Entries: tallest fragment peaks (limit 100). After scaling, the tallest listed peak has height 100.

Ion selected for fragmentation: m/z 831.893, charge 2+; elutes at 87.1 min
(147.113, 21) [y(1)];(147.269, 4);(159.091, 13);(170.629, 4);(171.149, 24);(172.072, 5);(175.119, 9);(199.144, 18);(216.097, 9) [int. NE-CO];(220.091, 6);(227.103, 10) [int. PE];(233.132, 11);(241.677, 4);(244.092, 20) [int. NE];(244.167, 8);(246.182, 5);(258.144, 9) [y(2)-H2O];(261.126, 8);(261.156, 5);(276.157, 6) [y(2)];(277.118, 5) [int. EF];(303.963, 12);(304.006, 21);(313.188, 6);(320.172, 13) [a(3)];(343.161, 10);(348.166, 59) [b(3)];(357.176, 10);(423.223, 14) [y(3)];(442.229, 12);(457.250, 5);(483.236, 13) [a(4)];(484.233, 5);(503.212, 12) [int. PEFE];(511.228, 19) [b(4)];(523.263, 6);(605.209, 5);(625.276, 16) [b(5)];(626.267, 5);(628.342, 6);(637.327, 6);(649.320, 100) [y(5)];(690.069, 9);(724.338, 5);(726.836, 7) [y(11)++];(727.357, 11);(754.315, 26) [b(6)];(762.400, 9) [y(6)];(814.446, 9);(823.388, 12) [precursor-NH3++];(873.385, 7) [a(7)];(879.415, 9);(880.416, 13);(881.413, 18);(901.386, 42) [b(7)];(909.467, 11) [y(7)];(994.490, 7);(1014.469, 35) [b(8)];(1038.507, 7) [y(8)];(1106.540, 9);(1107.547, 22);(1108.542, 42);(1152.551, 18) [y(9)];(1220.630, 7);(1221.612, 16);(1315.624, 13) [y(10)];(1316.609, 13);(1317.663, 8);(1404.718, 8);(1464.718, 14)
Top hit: [Gln->pyro-Glu]-QVHYNEFIPEFEK, probability 99%
Modified residues: cyclisation to pyroglutamate on the N-terminus
Elemental formula: C79H107N17O23
Intensity explained: 53%
Bonds covered: 10 of 12
Protein match: Tubulin tyrosine ligase like 12 (TTLL12, Q08E58)
Neutral mass: 1661.771 Da
Order not shown by the fragments: Q1-V2, P9-E10

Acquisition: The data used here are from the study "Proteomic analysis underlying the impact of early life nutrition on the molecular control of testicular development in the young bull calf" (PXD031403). This one is from Bos taurus. Conditions of this sample: material: testes parenchyma. Proteins were subjected to digestion with trypsin. The instrument was Q Exactive, and the fragmentation method was HCD.